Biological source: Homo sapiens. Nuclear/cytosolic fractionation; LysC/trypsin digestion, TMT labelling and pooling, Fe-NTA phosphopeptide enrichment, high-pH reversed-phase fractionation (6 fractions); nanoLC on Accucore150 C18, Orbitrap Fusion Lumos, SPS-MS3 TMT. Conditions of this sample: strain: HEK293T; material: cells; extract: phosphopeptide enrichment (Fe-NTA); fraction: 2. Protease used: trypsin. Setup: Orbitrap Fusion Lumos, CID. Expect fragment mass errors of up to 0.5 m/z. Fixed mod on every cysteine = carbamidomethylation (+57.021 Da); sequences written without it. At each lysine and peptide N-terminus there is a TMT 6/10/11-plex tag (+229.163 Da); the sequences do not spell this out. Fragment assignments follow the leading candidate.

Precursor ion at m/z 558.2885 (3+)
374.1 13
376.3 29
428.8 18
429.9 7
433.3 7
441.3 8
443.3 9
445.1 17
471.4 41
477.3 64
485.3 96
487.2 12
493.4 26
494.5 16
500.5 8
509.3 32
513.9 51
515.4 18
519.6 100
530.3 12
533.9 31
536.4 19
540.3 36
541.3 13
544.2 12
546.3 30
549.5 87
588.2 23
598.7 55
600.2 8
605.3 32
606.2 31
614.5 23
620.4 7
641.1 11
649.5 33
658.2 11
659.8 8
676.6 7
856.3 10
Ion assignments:
* 376.3 = y1+ +K
* 477.3 = y2+ +T
* 443.3 = b2+ +NV
* 530.3 = b3+ +S
* 658.2 = b4+ +Q
* 598.7 = b8++
* 649.5 = b9++ +T
* 588.2 = y3-H2O+
* 428.8 = b6-H3PO4++
* 485.3 = b7-H3PO4++
* 600.2 = b9-H3PO4++
Potential peptides:
  NVSQES[+79.9663]LETK (85%)
Elemental formula: C62[13C]8H120N15[15N]2O27P | Theoretical neutral mass: 1671.8486 Da | Intensity explained: 33% | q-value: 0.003 | Species: Homo sapiens